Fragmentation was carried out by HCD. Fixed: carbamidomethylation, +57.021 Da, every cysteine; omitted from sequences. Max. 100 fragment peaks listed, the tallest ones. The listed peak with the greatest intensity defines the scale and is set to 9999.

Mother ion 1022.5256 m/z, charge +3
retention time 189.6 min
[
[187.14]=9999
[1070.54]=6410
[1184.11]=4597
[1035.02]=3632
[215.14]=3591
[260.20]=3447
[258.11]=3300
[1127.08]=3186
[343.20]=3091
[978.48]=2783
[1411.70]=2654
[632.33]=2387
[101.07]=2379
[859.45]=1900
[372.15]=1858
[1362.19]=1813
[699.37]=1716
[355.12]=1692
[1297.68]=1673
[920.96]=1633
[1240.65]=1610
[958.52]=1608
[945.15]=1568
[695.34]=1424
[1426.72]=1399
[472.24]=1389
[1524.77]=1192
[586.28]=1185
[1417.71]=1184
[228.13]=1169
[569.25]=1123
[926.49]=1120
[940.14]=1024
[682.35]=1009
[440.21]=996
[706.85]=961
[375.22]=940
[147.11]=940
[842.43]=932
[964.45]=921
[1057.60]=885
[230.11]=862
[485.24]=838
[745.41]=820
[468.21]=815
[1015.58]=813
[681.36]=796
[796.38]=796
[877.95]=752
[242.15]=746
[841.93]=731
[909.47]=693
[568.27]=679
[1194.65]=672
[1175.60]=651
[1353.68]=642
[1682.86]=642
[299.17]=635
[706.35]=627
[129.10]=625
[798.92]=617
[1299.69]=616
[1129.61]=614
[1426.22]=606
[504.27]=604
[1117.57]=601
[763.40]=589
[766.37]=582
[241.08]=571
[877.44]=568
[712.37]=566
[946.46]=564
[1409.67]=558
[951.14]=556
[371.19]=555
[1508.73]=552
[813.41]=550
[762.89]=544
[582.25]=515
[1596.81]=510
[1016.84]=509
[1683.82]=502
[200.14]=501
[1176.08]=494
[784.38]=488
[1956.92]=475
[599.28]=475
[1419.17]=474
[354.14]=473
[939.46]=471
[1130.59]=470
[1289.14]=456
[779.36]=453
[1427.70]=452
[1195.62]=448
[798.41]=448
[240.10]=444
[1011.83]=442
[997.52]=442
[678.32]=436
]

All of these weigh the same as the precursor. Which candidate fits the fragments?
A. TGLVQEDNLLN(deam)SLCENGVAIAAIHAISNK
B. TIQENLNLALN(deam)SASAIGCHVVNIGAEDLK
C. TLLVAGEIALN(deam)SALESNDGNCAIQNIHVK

Result: B, TIQENLNLALN(deam)SASAIGCHVVNIGAEDLK. Matched ions (b and y): 1 for A, 35 for B and 3 for C.

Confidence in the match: secure, 99%
Peak annotations: 101.07 (Q immonium), 129.10 (y1-H2O), 147.11 (y1), 187.14 (a2), 200.14 (internal NL-CO), 215.14 (b2), 228.13 (internal NL), 230.11 (internal ASA), 240.10 (internal QE-H2O), 242.15 (internal IQ), 258.11 (internal QE), 260.20 (y2), 299.17 (internal NLA), 343.20 (b3), 354.14 (internal QEN-H2O), 371.19 (internal IQE), 372.15 (internal QEN), 375.22 (y3), 468.21 (internal IGCH), 472.24 (b4), 485.24 (internal IQEN), 504.27 (y4), 568.27 (b5-H2O), 569.25 (b5-NH3), 586.28 (b5), 632.33 (y6), 681.36 (b6-H2O), 682.35 (b6-NH3), 699.37 (b6), 706.35 (y13^2), 706.85 (y13^2+i), 745.41 (y7), 762.89 (y14^2), 763.40 (y14^2+i), 796.38 (b7-NH3), 798.41 (y15^2), 813.41 (b7), 841.93 (y16^2), 842.43 (y8-NH3), 859.45 (y8), 877.44 (y17^2), 877.95 (y17^2+i), 909.47 (b8-NH3), 920.96 (y18^2), 926.49 (b8), 958.52 (y9), 978.48 (y19^2), 1016.84 (parent-NH3^3), 1035.02 (y20^2), 1057.60 (y10), 1070.54 (y21^2), 1127.08 (y22^2), 1175.60 (y23-NH3^2), 1184.11 (y23^2), 1194.65 (y11), 1240.65 (y24^2), 1289.14 (y25-NH3^2), 1297.68 (y25^2), 1353.68 (y26-NH3^2), 1362.19 (y26^2), 1411.70 (y13), 1417.71 (y27-NH3^2), 1426.22 (y27^2), 1426.72 (y27^2+i), 1524.77 (y14), 1682.86 (y16)